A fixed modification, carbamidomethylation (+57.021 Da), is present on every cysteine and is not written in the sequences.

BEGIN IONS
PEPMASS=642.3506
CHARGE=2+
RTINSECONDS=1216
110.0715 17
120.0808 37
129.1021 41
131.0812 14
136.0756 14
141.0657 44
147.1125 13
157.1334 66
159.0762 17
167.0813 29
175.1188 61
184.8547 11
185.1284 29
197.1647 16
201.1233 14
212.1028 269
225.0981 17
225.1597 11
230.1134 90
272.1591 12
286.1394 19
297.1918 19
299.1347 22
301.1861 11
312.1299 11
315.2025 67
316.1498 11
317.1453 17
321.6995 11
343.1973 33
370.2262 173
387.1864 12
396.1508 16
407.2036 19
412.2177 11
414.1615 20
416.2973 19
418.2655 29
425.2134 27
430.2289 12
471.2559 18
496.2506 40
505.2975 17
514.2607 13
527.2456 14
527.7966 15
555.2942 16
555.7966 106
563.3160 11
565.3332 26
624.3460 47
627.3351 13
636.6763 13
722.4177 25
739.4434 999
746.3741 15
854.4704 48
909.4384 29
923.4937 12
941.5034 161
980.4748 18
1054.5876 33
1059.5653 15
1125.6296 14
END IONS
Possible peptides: {"GTAISDPPELKR": "secure"}
Mods: none
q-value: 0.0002
Protein match: Nebulette (NEBL, O76041)
Protein's organism: Homo sapiens
Precursor neutral mass: 1282.687 Da
Order taken from the database: G1-T2, P7-E9, L10-K11
Marked peaks:
y6: 739.4434
b3-18: 212.1028
y6(2+): 370.2262
y8: 941.5034
b3: 230.1134
a4: 315.2025
internal AI-28: 157.1334
y1: 175.1188
y7: 854.4704
b2-18: 141.0657
y9: 1054.5876
b4: 343.1973
internal AI: 185.1284
internal PPELK: 565.3332
y6-17: 722.4177
y3: 416.2973
y8(2+): 471.2559
b2: 159.0762
b11(2+): 555.2942
y9(2+): 527.7966
b6-18: 527.2456
internal IS: 201.1233
a2: 131.0812
y10: 1125.6296
internal AISD: 387.1864
b5: 430.2289
internal AIS: 272.1591
y8-18: 923.4937
y10(2+): 563.3160
b5-18: 412.2177
internal ISD: 316.1498

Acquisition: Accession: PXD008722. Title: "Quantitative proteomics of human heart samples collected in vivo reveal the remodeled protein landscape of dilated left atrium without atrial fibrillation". The biological source of the sample is Homo sapiens. Sample conditions: material: right atrium biopsy; clinical group: mitral valve regurgitation; fraction: 8. The peptides come from proteins digested with trypsin. These are HCD spectra acquired on Q Exactive.